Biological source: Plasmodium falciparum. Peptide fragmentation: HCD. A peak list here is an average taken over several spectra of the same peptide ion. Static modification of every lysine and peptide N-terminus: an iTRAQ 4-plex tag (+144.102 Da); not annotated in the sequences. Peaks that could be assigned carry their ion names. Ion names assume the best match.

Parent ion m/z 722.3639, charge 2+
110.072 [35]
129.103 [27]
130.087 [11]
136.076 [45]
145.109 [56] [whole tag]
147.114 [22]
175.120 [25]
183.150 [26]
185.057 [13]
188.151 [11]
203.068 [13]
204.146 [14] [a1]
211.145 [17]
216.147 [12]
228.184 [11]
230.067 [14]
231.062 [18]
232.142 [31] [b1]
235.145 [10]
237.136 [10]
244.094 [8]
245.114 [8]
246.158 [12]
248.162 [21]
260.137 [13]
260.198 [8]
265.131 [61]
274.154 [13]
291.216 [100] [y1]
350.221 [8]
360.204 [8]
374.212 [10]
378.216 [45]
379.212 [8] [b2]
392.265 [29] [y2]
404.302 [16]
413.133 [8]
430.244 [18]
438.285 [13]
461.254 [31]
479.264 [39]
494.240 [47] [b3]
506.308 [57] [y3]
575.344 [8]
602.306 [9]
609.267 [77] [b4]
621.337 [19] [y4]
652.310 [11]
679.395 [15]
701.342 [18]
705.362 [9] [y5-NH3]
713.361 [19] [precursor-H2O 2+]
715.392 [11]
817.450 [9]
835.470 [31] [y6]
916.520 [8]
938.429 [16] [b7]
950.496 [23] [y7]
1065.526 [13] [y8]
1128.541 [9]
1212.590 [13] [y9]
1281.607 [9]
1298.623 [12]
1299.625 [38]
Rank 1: SFDDLTDNTK
ID confidence: 0.99
PTMs: only the fixed ones
Monoisotopic mass: 1442.7133 Da
Matched intensity: 41%